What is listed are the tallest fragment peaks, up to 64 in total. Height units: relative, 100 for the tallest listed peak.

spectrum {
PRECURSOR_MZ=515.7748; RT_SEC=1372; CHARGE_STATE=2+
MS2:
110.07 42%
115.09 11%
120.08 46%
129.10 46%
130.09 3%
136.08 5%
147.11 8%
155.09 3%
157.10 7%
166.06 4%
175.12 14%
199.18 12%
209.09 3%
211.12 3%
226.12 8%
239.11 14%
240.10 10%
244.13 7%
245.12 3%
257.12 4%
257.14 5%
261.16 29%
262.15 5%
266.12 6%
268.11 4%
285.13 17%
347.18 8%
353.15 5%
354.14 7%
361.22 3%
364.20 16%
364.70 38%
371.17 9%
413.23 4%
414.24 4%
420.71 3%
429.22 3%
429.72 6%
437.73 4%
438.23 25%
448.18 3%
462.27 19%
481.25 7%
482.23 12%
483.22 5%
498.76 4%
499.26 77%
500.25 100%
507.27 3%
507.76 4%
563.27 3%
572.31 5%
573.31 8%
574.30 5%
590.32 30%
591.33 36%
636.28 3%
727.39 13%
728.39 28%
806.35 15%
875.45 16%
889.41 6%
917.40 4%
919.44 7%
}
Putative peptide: GVFHQTVSR
Assignment confidence: 99%
Other contenders: none in contention
Chemical formula: C45H71N15O13
Precursor error: -0.5 ppm
Explained intensity: 29%
Cleavages seen: 7 of 8
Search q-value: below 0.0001
Protein match: Collagen alpha-1(VI) chain (COL6A1, P12109)
Location: 1015-1023
Taxon: Homo sapiens
Order not shown by the fragments: G1-V2
Annotation: 129.10 a2+; 120.08 imm. F; 110.07 imm. H; 590.32 y5+; 462.27 y4+; 364.20 y6++; 175.12 y1+; 727.39 y6+; 157.10 b2+; 262.15 y2+; 572.31 y5-H2O+; 437.73 y7++; 245.12 y2-NH3+; 361.22 y3+

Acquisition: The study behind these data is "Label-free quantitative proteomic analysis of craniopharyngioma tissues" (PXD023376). Origin (species): Homo sapiens. Conditions of this sample: material: tumor tissue; clinical group: adamantinomatous craniopharyngioma. Digestion enzyme: trypsin. Fragment spectra were generated by HCD and measured on Q Exactive Plus.